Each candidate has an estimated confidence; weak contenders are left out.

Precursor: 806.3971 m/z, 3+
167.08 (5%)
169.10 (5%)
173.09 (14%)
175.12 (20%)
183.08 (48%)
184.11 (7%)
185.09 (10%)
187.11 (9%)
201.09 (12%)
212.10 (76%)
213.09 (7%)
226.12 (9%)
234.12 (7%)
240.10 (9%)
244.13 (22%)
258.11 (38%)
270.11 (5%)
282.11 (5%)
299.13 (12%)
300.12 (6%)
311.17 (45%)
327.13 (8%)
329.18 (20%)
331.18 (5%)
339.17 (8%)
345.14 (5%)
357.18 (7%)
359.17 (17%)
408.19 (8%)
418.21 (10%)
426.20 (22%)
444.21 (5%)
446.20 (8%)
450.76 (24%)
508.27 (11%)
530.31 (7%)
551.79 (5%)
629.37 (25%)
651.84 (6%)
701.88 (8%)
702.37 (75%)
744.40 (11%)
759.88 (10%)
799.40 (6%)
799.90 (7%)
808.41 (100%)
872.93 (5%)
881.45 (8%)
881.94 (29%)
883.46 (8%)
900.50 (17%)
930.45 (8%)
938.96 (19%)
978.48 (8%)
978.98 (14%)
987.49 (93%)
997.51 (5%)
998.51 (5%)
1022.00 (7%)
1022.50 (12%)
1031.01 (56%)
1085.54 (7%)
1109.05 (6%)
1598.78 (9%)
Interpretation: EAGVSPNFPDTSLSN[Deamidated]RDVAGGGLR
Reliability: secure, 99%
Modified residues: deamidation on N15; Elemental formula: C101H161N31O38; Matched intensity: 88%; Cleavages seen: 17 of 23; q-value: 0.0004; Neutral mass: 2416.169 Da
Explained peaks: 167.08: int SP-H2O, 169.10: int VS-H2O, 173.09: a2, 175.12: y1, 183.08: b2-H2O, 184.11: int PN-CO, 185.09: int SP, 187.11: int VS, 201.09: b2, 212.10: int PN, 213.09: int PD, 226.12: int GVS-H2O, 240.10: b3-H2O, 244.13: int GVS, 258.11: b3, 299.13: int SPN, 329.18: a4, 339.17: b4-H2O, 357.18: b4, 359.17: int PNF, 426.20: b5-H2O, 444.21: b5, 446.20: int SPNF, 450.76: y9^2, 508.27: y10^2, 530.31: y6, 551.79: y11^2, 629.37: y7, 651.84: y13^2, 702.37: y14^2, 744.40: y8, 759.88: y15^2, 799.40: y16-H2O^2, 799.90: y16-NH3^2, 808.41: y16^2, 872.93: y17-H2O^2, 881.94: y17^2, 900.50: y9, 930.45: y18-NH3^2, 938.96: y18^2, 978.48: y19-H2O^2, 978.98: y19-NH3^2, 987.49: y19^2, 997.51: y10-H2O, 998.51: y10-NH3, 1022.00: y20-H2O^2, 1022.50: y20-NH3^2, 1031.01: y20^2, 1085.54: y11-NH3, 1109.05: y22^2, 1598.78: y16-NH3

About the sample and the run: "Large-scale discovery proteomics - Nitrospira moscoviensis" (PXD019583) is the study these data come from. The biological material was derived from Nitrospira moscoviensis. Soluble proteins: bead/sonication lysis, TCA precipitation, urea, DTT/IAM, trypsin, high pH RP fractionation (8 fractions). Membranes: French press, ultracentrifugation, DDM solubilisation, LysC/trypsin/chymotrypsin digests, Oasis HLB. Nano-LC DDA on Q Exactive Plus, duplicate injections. The sample: strain: M-1; genome: NZ_CP011801.1; material: cells; medium: NOB mineral salts medium with nitrite; setting: membrane bioreactor, steady state; extract: membrane protein fraction (DDM solubilised). The digest was prepared with trypsin.